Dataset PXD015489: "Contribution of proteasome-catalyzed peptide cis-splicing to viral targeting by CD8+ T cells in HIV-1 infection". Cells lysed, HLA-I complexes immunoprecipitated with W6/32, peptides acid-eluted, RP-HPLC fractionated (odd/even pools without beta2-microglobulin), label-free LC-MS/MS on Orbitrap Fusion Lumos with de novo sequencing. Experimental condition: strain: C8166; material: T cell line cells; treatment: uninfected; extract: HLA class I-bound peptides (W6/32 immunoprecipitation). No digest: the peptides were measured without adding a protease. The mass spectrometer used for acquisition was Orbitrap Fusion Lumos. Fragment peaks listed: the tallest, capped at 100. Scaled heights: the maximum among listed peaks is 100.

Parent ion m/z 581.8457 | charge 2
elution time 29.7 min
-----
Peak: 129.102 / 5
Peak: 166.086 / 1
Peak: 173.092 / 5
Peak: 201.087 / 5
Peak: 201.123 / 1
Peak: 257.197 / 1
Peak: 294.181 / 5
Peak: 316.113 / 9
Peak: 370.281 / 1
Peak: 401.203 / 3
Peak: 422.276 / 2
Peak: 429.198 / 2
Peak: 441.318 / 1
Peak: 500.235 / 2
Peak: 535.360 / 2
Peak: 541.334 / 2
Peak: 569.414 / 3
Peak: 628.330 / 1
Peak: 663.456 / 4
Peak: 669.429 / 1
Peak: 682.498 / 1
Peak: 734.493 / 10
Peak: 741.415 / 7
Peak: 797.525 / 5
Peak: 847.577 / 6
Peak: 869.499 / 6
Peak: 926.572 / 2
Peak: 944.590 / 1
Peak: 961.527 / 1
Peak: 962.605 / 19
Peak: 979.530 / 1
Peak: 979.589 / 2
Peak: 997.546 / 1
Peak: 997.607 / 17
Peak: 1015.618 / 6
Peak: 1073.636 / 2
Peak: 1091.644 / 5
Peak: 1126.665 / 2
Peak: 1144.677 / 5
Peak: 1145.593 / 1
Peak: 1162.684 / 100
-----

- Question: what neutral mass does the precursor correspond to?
  (m/z − 1.00728) × 2 = 1161.677 Da.

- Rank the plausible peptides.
  1) AEDIAKIKKF (99%)

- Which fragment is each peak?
  y1: 166.086
a2: 173.092
b2: 201.087
int. KK: 257.197
y2: 294.181
b3: 316.113
int. KIK: 370.281
a4: 401.203
y3: 422.276
b4: 429.198
int. AKIK: 441.318
b5: 500.235
y4: 535.360
b6: 628.330
y5: 663.456
y6: 734.493
b7: 741.415
y7: 847.577
y8-H2O: 944.590
y8: 962.605
b9-H2O: 979.589
b9: 997.607
y9-H2O: 1073.636
y9: 1091.644
precursor: 1162.684

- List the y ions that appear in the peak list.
  y1, y2, y3, y4, y5, y6, y7, y8 and y9.

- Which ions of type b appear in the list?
  b2, b3, b4, b5, b6, b7 and b9.